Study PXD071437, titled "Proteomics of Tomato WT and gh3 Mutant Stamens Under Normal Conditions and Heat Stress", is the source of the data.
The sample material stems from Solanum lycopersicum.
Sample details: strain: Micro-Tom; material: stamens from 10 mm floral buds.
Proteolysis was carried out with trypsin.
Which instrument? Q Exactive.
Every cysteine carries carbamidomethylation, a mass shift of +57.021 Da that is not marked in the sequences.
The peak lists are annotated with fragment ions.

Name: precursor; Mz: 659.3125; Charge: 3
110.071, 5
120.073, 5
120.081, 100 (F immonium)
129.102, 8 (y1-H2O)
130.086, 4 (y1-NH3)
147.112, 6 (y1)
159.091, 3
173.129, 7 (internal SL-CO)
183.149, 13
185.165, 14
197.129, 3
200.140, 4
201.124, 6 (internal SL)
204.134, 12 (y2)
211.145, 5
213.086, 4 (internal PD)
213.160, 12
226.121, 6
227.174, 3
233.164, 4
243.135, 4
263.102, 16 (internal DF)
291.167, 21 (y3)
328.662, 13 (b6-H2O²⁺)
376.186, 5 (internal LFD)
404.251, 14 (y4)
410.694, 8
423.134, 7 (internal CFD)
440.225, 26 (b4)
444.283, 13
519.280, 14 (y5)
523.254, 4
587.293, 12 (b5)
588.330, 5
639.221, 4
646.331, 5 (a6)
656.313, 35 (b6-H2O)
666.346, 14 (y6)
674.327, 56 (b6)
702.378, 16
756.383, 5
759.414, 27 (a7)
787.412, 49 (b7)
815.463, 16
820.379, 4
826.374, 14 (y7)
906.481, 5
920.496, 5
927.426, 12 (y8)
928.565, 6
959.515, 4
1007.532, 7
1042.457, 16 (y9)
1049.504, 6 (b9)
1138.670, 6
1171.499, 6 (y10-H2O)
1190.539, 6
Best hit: RAPDFSLFDTCFDLSGK (confidence 0.99)
Formula: C88H130N22O28S; Precursor error: +0.6 ppm; Cleavages seen: 13 of 16; Organism: Solanum lycopersicum; Neutral mass: 1974.916 Da